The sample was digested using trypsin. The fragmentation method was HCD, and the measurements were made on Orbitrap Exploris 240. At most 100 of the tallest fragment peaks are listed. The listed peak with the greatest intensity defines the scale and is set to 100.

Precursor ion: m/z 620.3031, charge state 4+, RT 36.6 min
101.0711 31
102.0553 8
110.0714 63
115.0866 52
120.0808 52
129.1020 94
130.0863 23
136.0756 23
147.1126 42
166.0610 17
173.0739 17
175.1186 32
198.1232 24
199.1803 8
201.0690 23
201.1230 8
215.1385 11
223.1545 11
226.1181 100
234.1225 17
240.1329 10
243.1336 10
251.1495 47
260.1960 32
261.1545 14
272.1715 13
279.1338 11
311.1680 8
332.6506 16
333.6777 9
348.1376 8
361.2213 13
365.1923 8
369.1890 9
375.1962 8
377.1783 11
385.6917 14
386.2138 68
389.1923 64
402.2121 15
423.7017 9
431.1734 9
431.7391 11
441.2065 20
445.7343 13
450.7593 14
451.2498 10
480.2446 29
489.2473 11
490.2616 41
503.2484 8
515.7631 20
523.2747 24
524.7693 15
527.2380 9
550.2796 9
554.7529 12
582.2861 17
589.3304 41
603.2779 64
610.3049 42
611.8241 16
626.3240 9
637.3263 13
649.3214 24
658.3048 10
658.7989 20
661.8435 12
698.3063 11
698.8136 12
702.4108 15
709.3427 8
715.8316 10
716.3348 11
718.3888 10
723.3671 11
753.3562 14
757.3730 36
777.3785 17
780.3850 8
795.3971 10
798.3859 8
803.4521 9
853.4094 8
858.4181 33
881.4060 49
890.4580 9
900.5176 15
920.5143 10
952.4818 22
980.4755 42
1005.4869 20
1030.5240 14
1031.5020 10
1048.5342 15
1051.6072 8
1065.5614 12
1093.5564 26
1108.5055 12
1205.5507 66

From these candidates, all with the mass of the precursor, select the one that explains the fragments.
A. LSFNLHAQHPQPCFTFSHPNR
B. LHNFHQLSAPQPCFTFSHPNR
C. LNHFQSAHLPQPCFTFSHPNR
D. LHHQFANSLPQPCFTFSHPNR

Select B (LHNFHQLSAPQPCFTFSHPNR). Matched b and y ions per candidate: 17 for A, 24 for B, 18 for C and 18 for D.

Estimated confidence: 99%
Peak labels:
226.1181,PQ internal
386.2138,y3
1205.5507,y10
603.2779,y10^2
389.1923,b6^2
110.0714,imm H
120.0808,imm F
251.1495,b2
610.3049,y5
757.3730,y6
858.4181,y7
175.1186,y1
101.0711,imm Q
480.2446,b8-18^2
649.3214,b5
523.2747,y4
198.1232,PQ-28 internal
201.0690,PC internal
515.7631,b9-18^2
658.7989,y11-17^2
1005.4869,y8
777.3785,b6
173.0739,PC-28 internal
524.7693,b9^2
1048.5342,b9
1030.5240,b9-18
637.3263,b11^2
445.7343,b7^2
1108.5055,y9
554.7529,y9^2
489.2473,b8^2
223.1545,a2
716.3348,y12^2 isotope
715.8316,y12^2
658.3048,y11-18^2
1031.5020,b9-17
890.4580,b7
369.1890,y3-17
527.2380,NFHQ internal
365.1923,b3
503.2484,y8^2
201.1230,LS internal
348.1376,PCF internal